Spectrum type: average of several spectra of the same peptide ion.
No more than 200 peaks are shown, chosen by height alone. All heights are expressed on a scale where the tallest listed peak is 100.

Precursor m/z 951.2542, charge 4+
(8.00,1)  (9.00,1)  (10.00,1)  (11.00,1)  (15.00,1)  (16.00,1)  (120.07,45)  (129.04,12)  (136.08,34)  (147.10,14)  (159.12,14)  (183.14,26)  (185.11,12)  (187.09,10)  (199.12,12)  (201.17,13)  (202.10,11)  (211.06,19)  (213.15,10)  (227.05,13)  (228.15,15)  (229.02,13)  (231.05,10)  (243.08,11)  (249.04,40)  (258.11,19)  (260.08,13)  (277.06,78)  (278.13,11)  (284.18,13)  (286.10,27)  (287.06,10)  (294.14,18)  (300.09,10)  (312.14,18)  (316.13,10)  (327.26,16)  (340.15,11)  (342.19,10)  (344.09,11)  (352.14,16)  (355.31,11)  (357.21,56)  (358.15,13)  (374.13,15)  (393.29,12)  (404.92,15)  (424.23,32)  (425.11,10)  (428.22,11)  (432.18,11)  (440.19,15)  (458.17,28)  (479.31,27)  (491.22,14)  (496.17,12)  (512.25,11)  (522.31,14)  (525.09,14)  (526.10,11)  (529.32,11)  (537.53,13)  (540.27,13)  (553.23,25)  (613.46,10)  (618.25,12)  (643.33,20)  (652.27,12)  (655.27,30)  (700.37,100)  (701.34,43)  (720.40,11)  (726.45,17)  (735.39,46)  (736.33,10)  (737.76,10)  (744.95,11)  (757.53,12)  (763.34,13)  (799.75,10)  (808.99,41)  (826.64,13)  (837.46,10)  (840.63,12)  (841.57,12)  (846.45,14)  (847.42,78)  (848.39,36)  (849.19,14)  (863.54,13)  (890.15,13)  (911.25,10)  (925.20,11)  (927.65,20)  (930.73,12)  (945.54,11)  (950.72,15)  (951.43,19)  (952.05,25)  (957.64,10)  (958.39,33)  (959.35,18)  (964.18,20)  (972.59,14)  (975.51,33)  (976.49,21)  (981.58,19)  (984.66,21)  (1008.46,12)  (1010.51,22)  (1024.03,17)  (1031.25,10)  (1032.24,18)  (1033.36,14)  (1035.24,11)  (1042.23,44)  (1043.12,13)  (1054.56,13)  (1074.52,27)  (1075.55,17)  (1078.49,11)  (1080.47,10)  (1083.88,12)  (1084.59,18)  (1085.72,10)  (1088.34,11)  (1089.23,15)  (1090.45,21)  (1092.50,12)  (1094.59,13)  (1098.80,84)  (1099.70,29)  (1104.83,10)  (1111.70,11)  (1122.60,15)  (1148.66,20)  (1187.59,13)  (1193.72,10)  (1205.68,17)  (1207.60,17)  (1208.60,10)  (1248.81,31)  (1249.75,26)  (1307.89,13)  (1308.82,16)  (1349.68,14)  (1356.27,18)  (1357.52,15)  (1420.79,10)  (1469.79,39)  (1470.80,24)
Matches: {"LYFEPLTVEDVSNVLDLERPDGIIVQFGGQTPLK": "99%"}
Mods: none
Elemental formula: C174H273N41O54
Calculated monoisotopic mass: 3800.9877 Da
Matched intensity: 41%
Annotation:
mz,ion
700.37,y7
1098.80,y20++
277.06,b2
847.42,y8
357.21,y3
735.39,a6
120.07,imm. F
1042.23,y19++
701.34,y7 isotope
249.04,a2
1469.79,y27++
848.39,y8 isotope
136.08,imm. Y
975.51,y9
424.23,b3
1248.81,y23++
458.17,y4
1074.52,y10
553.23,b4
976.49,y9 isotope
984.66,y18++
643.33,y6
1207.60,b10
1075.55,y10 isotope
147.10,y1
846.45,b7-H2O
763.34,b6
1187.59,y11
260.08,y2
358.15,y3 isotope
129.04,y1-H2O
1092.50,b9
340.15,y3-NH3
425.11,b3 isotope
1208.60,b10 isotope

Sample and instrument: Species sampled: Zea mays. Peptides were fragmented with HCD. Fragment tolerance: 0.5 m/z.